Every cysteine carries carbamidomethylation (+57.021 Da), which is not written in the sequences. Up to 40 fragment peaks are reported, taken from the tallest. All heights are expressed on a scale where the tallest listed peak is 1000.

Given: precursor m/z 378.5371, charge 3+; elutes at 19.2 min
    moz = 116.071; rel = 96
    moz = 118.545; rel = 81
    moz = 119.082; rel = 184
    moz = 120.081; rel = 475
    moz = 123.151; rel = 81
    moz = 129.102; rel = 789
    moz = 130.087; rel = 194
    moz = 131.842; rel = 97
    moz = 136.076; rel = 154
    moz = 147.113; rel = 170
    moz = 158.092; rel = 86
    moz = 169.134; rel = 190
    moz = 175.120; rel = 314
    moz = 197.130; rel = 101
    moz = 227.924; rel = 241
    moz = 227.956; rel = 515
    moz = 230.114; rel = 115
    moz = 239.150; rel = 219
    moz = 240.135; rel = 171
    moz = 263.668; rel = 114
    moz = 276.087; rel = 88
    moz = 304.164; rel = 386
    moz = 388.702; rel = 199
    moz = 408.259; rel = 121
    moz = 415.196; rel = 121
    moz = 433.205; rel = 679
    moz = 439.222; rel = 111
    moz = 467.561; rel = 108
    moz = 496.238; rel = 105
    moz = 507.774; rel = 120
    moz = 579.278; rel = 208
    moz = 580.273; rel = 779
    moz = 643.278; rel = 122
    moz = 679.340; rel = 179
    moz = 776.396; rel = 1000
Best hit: TQKPVFEER
Match probability: 99%
Alternative assignments: none in contention
Theoretical neutral mass: 1132.5877 Da; Bonds covered: 7 of 8; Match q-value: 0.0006
Ions assigned: {"y(1)": 175.120, "y(2)": 304.164, "y(3)": 433.205, "y(4)": 580.273, "y(5)": 679.340, "y(6)": 776.396, "y(6)(2+)": 388.702, "b(2)": 230.114, "y(1)-NH3": 158.092, "y(3)-H2O": 415.196, "y(8)-H2O(2+)": 507.774, "internal PV-CO": 169.134, "internal PV": 197.130, "immonium F": 120.081}

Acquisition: The study's record names Mus musculus and Heterocephalus glaber. The sample: extract: in-gel tryptic digest. Enzymatic digestion was performed using trypsin. Data were collected with HCD fragmentation on Orbitrap Exploris 480.